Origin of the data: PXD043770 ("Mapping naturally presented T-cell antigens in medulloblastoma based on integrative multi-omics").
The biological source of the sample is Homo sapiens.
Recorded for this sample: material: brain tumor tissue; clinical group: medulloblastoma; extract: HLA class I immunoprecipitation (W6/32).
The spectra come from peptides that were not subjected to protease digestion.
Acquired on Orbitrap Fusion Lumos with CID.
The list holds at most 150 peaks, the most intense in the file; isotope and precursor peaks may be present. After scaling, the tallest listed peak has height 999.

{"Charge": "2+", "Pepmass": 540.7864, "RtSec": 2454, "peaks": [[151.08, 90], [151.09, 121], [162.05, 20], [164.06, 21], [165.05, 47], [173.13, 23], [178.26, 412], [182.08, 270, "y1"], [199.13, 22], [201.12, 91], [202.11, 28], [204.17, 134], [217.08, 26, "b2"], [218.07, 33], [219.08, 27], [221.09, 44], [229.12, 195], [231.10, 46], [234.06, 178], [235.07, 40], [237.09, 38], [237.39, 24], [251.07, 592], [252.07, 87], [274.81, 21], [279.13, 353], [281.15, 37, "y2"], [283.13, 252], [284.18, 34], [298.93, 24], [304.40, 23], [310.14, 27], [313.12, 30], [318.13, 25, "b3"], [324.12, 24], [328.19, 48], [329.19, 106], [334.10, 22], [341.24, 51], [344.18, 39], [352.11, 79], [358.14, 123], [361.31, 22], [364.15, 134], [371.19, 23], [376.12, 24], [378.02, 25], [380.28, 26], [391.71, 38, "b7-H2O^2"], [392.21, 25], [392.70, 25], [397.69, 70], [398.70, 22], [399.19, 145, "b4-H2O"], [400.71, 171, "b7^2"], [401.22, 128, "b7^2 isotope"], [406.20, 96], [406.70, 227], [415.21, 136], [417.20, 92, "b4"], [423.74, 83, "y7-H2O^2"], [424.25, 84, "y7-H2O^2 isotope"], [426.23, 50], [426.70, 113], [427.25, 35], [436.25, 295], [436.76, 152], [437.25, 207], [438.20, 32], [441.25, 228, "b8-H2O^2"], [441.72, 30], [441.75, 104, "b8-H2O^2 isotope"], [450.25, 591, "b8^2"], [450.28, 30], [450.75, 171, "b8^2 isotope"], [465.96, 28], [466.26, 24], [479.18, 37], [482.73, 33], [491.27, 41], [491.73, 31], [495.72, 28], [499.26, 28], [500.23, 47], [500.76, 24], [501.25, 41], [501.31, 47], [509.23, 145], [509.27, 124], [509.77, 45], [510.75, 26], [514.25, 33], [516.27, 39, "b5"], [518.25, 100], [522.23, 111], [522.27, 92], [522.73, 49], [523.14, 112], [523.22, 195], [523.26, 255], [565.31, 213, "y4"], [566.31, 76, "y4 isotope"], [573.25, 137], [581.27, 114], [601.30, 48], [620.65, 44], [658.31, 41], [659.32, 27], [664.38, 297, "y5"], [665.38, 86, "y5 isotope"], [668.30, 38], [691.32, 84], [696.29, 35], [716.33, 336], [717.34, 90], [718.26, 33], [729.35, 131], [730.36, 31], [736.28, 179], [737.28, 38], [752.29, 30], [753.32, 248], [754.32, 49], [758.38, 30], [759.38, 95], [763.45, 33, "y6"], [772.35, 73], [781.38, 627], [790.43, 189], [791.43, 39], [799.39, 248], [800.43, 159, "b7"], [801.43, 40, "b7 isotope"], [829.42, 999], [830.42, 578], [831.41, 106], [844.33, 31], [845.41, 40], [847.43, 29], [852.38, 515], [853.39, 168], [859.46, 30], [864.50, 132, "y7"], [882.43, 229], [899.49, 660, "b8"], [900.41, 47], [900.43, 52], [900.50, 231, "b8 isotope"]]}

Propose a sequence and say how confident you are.
* SETVVQRVY, probability 0.99